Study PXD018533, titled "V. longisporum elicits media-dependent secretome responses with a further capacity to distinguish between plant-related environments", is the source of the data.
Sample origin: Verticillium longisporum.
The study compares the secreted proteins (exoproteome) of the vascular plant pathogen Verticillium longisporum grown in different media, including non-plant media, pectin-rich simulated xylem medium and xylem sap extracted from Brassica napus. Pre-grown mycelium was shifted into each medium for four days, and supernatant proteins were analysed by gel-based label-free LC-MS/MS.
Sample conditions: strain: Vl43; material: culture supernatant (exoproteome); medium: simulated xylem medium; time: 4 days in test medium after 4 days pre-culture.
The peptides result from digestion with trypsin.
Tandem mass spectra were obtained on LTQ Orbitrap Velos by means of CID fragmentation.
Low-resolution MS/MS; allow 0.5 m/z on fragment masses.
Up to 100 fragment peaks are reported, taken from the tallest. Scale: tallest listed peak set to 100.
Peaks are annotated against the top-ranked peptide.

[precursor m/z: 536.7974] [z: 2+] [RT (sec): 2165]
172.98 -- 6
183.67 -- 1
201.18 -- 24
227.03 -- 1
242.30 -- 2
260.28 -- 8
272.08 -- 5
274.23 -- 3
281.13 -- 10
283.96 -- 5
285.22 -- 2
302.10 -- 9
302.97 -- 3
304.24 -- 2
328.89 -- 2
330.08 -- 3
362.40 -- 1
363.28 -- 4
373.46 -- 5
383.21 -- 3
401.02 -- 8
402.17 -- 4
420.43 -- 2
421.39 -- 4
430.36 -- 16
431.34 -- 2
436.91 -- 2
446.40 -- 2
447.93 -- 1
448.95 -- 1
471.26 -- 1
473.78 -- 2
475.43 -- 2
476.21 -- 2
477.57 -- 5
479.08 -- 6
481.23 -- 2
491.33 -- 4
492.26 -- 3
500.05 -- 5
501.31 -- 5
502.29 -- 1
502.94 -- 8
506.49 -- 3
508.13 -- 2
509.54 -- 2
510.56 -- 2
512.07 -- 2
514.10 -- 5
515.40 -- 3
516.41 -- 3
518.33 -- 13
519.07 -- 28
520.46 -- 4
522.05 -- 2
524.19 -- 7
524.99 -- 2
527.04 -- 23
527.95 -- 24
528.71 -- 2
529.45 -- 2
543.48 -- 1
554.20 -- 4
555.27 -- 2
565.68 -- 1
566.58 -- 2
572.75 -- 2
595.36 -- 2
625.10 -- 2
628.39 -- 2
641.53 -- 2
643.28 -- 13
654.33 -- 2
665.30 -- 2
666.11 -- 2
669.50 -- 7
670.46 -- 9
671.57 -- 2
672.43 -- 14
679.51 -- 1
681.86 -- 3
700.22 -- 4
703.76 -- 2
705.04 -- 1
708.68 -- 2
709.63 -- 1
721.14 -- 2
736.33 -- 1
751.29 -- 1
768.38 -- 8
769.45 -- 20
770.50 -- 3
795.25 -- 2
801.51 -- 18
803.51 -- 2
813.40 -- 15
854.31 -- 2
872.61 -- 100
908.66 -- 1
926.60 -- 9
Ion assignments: 201.18: b2; 260.28: y2; 272.08: b3; 373.46: y3; 383.21: b4-H2O; 430.36: y4; 431.34: y4 iso1; 501.31: y9++; 527.95: p-H2O++; 643.28: b6; 672.43: y6; 801.51: y7; 813.40: b8; 872.61: y8; 926.60: b9
ID: AEAEELGILK
Match probability: 99%
PTMs: none
Chemical formula: C47H81N11O17
Monoisotopic mass: 1071.5812 Da
Mass error: -0.9 ppm
Share of listed intensity explained: 44%
Bond coverage: 8 of 9
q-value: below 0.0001